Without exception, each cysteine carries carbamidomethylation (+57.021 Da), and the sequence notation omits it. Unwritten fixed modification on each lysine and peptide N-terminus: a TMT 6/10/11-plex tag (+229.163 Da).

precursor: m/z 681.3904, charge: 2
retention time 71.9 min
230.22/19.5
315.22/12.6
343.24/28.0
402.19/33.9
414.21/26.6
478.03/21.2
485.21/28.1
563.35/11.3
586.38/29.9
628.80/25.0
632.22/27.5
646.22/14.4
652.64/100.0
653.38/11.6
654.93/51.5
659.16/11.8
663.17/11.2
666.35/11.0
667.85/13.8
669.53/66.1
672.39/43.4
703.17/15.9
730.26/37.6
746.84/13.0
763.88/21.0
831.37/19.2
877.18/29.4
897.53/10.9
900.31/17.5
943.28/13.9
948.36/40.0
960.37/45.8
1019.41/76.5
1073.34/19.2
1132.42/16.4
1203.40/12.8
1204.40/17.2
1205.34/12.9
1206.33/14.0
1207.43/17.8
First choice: LAAFAQELGGR
Confidence: confident
Modifications: only the fixed ones; Chemical formula: C58[13C]4H101N16[15N]O17; Error: -0.3 ppm; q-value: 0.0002; Measured neutral mass: 1360.766 Da; Order not fixed by the main ion series: L8-R11
Peak identities: 315.22 a1 | 343.24 b1 | 402.19 y4 | 414.21 b2 | 485.21 b3 | 632.22 b4 | 659.16 y6 | 672.39 prec-H2O++ | 730.26 y7 | 831.37 b6 | 948.36 y9 | 960.37 b7 | 1019.41 y10

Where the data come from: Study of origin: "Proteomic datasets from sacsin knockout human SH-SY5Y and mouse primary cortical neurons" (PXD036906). The sample was obtained from Mus musculus. The digestion used trypsin. The experiment used CID for fragmentation. Fragment m/z values are accurate only to about 0.5.